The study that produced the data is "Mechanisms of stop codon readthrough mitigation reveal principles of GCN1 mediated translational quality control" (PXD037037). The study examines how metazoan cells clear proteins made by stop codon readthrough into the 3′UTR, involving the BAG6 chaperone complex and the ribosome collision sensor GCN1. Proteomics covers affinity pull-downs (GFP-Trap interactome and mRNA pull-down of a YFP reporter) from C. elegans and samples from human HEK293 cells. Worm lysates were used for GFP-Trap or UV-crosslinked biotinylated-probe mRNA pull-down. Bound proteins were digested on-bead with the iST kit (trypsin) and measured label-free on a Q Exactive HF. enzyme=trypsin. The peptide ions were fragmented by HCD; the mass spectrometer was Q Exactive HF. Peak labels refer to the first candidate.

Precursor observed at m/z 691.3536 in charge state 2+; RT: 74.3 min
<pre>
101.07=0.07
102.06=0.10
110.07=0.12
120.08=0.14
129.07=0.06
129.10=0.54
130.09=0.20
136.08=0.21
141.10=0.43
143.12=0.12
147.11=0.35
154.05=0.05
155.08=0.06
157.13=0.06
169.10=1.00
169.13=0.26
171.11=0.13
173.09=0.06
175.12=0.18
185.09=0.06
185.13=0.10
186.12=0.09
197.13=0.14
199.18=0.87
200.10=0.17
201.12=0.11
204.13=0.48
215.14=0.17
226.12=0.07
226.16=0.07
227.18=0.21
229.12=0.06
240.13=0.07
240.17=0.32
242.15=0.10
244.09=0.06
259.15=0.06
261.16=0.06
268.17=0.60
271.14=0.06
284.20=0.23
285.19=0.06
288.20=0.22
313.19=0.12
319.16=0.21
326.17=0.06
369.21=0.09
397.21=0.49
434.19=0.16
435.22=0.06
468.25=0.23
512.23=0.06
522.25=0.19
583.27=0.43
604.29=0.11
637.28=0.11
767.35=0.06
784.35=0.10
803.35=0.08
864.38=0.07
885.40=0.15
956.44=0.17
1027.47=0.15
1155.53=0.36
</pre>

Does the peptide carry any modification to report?
No reportable modification.

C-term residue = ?
Lysine, symbol K.

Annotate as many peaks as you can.
- y1, 147.11
- y2, 261.16
- y4, 435.22
- y5, 522.25
- y6, 637.28
- y7, 784.35
- y8, 885.40
- y9, 956.44
- y10, 1027.47
- y12, 1155.53
- b2, 227.18
- b3, 284.20
- y1-H2O, 129.10
- y1-NH3, 130.09
- a2, 199.18
- internal-GAA, 200.10
- internal-IGA, 242.15
- internal-GAAA, 271.14
- internal-IGAA, 313.19
- imm(F), 120.08

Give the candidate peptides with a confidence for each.
- LIGAAATFDSSSNK (prob. 99%)

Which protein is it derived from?
Probable voltage-dependent anion-selective channel (vdac-1, Q21752, Caenorhabditis elegans), residues 150 to 163.

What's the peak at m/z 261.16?
The signal at m/z 261.16 corresponds to y2, namely the last 2 residues (NK), charge 1+.

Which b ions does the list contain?
b2 and b3.

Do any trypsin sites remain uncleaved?
No.